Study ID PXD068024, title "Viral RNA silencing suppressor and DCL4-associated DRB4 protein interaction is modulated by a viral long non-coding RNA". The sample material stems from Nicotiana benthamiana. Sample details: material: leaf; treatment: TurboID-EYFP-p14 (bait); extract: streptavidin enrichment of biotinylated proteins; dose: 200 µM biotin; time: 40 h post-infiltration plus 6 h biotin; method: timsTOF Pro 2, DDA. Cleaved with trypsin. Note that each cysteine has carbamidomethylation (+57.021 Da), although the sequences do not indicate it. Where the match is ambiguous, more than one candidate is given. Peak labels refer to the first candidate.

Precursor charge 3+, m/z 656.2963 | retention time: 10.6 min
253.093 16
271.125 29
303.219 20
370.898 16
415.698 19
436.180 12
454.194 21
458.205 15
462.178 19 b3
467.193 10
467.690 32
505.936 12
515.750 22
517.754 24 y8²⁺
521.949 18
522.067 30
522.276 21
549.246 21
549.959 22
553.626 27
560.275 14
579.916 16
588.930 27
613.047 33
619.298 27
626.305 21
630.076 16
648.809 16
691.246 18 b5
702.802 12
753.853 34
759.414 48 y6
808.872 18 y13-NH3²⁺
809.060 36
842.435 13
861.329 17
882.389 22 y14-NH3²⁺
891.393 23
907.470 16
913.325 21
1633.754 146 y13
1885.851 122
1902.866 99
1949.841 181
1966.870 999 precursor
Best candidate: WM(+15.99)QDNLEQM(+15.99)DQNVKR
Reliability: high
PTMs: oxidation on M2 and oxidation on M9 | Chemical formula: C80H127N25O29S2 | Calculated mass: 1965.8673 Da | Explained intensity: 54% | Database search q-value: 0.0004 | Order taken from the database: W1-M2, D4-N5, L6-E7, Q8-M9, D10-R15